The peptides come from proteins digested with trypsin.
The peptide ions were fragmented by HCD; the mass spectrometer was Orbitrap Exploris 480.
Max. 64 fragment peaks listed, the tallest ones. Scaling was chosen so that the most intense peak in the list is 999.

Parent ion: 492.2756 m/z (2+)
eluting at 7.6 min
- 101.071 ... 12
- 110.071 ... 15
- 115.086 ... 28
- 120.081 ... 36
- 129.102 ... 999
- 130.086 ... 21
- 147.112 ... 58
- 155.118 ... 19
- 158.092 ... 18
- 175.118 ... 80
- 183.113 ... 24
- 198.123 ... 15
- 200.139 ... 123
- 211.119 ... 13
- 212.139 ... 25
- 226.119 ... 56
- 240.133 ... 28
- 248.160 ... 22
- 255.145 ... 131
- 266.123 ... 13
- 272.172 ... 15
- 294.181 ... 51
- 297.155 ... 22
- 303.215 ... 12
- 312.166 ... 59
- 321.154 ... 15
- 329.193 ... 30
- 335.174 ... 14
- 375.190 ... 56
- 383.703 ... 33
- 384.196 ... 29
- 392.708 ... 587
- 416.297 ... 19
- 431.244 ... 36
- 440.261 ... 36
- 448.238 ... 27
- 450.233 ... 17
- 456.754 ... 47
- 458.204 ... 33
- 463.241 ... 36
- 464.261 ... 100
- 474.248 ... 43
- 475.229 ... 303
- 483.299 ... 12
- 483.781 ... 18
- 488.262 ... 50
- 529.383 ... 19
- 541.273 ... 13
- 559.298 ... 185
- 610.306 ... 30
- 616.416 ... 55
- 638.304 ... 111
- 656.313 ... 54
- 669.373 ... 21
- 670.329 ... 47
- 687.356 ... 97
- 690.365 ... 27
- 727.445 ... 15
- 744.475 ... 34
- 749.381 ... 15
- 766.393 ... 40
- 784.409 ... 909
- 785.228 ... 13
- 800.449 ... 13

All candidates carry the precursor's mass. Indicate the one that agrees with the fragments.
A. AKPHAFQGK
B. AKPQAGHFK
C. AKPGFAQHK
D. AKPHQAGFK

Choice B, AKPQAGHFK. The matched b and y ions number 7 for A, 11 for B, 6 for C and 8 for D.

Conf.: 0.99
Fragment annotation: 147.112: y1; 294.181: y2; 431.244: y3; 488.262: y4; 559.298: y5; 687.356: y6; 784.409: y7; 392.708: y7(2+); 456.754: y8(2+); 200.139: b2; 690.365: b7; 129.102: y1-H2O; 130.086: y1-NH3; 670.329: y6-NH3; 384.196: y7-NH3(2+); 448.238: y8-NH3(2+); 183.113: b2-NH3; 240.133: b5-NH3(2+); 198.123: internal PQ-CO; 226.119: internal PQ; 266.123: internal AGH; 297.155: internal PQA; 638.304: internal PQAGHF; 101.071: imm Q; 110.071: imm H; 120.081: imm F